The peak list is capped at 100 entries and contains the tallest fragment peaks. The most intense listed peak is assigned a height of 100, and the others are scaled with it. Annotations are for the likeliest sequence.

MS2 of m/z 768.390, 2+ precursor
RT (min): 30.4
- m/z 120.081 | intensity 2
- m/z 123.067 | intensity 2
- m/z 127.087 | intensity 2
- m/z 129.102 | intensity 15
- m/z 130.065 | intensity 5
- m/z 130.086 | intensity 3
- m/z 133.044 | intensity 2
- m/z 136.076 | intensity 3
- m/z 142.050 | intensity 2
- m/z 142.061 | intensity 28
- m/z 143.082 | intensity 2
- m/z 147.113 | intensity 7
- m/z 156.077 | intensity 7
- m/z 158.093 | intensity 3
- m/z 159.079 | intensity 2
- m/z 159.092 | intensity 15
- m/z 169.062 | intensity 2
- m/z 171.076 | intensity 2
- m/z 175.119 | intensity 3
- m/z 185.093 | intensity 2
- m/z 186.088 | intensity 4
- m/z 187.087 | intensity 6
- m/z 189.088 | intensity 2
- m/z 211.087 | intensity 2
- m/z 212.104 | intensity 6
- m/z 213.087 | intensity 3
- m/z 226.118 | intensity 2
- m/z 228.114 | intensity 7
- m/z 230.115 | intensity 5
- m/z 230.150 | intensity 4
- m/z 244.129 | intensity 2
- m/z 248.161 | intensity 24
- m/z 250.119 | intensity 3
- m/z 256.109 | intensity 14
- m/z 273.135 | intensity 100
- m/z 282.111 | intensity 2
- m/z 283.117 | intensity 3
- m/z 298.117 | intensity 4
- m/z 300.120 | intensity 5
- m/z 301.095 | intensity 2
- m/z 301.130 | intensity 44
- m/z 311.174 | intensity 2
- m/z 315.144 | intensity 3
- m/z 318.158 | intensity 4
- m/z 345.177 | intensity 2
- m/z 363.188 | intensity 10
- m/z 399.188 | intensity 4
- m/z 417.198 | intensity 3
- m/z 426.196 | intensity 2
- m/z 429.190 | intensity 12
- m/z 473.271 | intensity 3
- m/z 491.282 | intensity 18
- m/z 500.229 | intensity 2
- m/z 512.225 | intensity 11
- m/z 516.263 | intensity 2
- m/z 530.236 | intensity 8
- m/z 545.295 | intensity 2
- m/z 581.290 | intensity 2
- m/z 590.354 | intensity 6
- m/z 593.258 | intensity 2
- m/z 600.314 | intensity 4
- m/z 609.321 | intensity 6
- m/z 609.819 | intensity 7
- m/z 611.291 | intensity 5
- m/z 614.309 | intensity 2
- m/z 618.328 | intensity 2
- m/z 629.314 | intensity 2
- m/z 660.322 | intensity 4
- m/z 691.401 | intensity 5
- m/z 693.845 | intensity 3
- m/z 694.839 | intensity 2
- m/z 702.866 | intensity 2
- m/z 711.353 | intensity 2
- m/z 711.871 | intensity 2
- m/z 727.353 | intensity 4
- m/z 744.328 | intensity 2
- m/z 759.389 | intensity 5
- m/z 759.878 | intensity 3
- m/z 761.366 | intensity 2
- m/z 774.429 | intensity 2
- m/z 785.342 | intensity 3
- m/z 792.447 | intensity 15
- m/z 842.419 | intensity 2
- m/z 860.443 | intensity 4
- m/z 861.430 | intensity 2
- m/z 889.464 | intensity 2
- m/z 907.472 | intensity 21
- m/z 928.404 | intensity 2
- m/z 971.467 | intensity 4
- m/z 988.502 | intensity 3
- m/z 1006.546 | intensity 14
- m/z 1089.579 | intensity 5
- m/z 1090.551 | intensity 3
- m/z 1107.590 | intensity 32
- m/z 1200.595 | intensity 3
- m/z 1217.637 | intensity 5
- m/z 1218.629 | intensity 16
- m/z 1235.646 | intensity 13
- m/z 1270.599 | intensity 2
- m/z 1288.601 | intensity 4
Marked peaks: 147.113 -> y1, 248.161 -> y2, 363.188 -> y3, 491.282 -> y4, 590.354 -> y5, 691.401 -> y6, 792.447 -> y7, 907.472 -> y8, 1006.546 -> y9, 1107.590 -> y10, 1235.646 -> y11, 618.328 -> y11++, 301.130 -> b2, 429.190 -> b3, 530.236 -> b4, 629.314 -> b5, 744.328 -> b6, 1288.601 -> b11, 129.102 -> y1-H2O, 130.086 -> y1-NH3, 230.150 -> y2-H2O, 345.177 -> y3-H2O, 473.271 -> y4-H2O, 774.429 -> y7-H2O, 889.464 -> y8-H2O, 1089.579 -> y10-H2O, 1090.551 -> y10-NH3, 545.295 -> y10-H2O++, 1217.637 -> y11-H2O, 1218.629 -> y11-NH3, 609.321 -> y11-H2O++, 609.819 -> y11-NH3++, 283.117 -> b2-H2O, 512.225 -> b4-H2O, 611.291 -> b5-H2O, 928.404 -> b8-H2O, 1270.599 -> b11-H2O, 273.135 -> a2, 759.389 -> prec-H2O++, 759.878 -> prec-NH3++, 212.104 -> int QT-H2O, 230.115 -> int QT, 244.129 -> int KD, 315.144 -> int WQ, 417.198 -> int TVDT, 159.092 -> immonium W
Proposed peptides:
- [Carbamidomethyl]-GWQTVDTTVKDTK (prob. 0.65)
Precursor neutral mass: 1534.765 Da

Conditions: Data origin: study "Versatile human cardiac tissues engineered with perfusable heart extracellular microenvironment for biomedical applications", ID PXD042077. Sample source (organism): Sus scrofa domesticus. Conditions of this sample: material: decellularized heart extracellular matrix hydrogel. Proteins were proteolysed with trypsin. The instrument was Q Exactive HF, and the fragmentation method was HCD.